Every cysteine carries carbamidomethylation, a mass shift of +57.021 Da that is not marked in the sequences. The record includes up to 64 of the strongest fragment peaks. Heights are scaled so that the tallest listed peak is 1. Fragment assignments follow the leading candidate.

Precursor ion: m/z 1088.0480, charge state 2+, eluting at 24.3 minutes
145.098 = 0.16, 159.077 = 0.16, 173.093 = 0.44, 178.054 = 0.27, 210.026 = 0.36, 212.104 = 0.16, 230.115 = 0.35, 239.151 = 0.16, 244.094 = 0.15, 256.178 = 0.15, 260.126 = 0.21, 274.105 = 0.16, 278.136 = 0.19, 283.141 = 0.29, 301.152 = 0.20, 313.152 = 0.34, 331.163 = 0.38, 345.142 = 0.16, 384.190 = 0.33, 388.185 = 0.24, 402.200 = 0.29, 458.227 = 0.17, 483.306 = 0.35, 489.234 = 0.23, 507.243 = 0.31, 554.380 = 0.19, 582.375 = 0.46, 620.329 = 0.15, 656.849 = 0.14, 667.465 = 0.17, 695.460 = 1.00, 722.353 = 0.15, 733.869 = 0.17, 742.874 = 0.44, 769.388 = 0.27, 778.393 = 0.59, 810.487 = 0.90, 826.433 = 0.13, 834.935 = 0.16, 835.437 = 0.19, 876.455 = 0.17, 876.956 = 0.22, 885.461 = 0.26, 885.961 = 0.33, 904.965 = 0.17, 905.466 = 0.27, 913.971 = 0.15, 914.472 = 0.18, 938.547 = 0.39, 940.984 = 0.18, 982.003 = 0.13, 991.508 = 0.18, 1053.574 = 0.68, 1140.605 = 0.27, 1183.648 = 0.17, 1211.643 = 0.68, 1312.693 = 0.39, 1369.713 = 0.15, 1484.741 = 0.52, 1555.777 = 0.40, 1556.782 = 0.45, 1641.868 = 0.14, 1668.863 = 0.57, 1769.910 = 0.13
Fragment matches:
278.136 → y3
507.243 → y6
620.329 → y7
256.178 → b2
483.306 → b4
582.375 → b5
695.460 → b6
810.487 → b7
938.547 → b8
1053.574 → b9
1140.605 → b10
1211.643 → b11
1312.693 → b12
656.849 → b12^2
1369.713 → b13
1484.741 → b14
742.874 → b14^2
1555.777 → b15
778.393 → b15^2
1668.863 → b16
834.935 → b16^2
1769.910 → b17
885.461 → b17^2
913.971 → b18^2
159.077 → y2-18
260.126 → y3-18
331.163 → y4-18
388.185 → y5-18
489.234 → y6-18
239.151 → b2-17
733.869 → b14-18^2
769.388 → b15-18^2
876.455 → b17-18^2
904.965 → b18-18^2
940.984 → b19-17^2
991.508 → b20-17^2
554.380 → a5
667.465 → a6
1183.648 → a11
145.098 → int. AT-28
173.093 → int. AT
212.104 → int. ATG-18
230.115 → int. ATG
244.094 → int. DQ
274.105 → int. DSA
301.152 → int. GATA
345.142 → int. ATGD
835.437 → b16^2 isotope
876.956 → b17-18^2 isotope
885.961 → b17^2 isotope
905.466 → b18-18^2 isotope
914.472 → b18^2 isotope
1556.782 → b15 isotope
Rank 1: VRVQVIDQDSATGDALTGATAS
Reliability: 99%
Modifications: none
Elemental formula: C89H151N27O36
Theoretical neutral mass: 2174.0815 Da
Bond coverage: 17 of 21
Protein match: S-layer protein (KsCSTR_09970, A0A6G7GLF5)
Peptide ends: one end was not made by the enzyme
Order not shown by the fragments: V1-R2, V3-Q4, T20-S22

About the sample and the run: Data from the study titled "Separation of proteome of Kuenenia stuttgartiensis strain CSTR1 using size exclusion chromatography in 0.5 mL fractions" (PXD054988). Organism of origin: Candidatus Kuenenia stuttgartensis. Experimental condition: run type: fraction series; strain: CSTR1; material: cell extract; extract: size exclusion fraction F4 (0.5 mL); fraction: F4. The sample was digested using trypsin. The instrument in this experiment was Orbitrap Fusion; ions were fragmented by HCD.